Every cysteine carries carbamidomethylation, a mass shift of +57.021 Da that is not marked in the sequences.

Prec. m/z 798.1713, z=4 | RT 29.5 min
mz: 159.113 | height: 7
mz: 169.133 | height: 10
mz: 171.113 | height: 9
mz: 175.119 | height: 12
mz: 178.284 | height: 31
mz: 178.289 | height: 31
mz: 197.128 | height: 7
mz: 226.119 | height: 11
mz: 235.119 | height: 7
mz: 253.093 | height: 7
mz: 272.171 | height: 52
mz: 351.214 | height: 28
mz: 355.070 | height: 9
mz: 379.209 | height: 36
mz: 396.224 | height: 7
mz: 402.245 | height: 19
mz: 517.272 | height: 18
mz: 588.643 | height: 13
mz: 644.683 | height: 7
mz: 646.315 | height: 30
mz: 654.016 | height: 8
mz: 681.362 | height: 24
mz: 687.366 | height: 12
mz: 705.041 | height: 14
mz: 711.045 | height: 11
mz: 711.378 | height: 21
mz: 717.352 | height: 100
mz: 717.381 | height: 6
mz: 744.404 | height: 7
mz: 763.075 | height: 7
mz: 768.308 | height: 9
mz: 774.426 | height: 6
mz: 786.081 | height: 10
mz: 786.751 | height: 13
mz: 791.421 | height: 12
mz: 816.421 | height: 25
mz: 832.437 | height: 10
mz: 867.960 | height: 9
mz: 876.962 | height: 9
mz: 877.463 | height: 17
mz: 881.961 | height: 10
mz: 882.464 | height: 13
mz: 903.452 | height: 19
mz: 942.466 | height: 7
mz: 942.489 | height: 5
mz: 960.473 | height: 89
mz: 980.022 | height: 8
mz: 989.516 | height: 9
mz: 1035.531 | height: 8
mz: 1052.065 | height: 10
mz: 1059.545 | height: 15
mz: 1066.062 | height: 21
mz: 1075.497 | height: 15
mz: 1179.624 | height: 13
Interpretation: GALHPGLQFSLGQHRYPVTAVGSVAEDNLR
Conf.: confident
Chemical formula: C141H221N43O42
Precursor error: +2.6 ppm
Share of listed intensity explained: 61%
Backbone bonds with an ion: 15 of 29
Protein's organism: Escherichia coli
Neutral mass: 3188.656 Da
Peak assignments:
717.352	y(6)+
960.473	y(9)+
379.209	b(4)+
646.315	y(5)+
351.214	a(4)+
816.421	y(7)+
1066.062	b(20)++
711.378	b(20)+++ isotope
903.452	y(8)+
402.245	y(3)+
517.272	y(4)+
1059.545	y(10)+
882.464	b(16)++ isotope
687.366	b(19)+++
175.119	y(1)+
791.421	b(15)-H2O++
711.045	b(20)+++
169.133	PV-CO internal
881.961	b(16)++
171.113	GL internal
980.022	b(18)++
197.128	PV internal
763.075	b(22)+++
396.224	PGLQ internal
942.466	y(9)-H2O+
235.119	HP internal
774.426	b(8)+
942.489	y(17)++

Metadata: The sample analysed here came from Escherichia coli. Recorded for this sample: run type: fraction series; strain: K12; material: affinity pull-down eluate from cell lysate; genotype: SPA-tagged nusG; treatment: anti-FLAG pull-down, bait NusG; extract: sulfo-SDA crosslinked tryptic peptides, peptide size exclusion fraction; fraction: SEC fraction 06. Protease used: trypsin. Spectra were acquired on Orbitrap Fusion Lumos.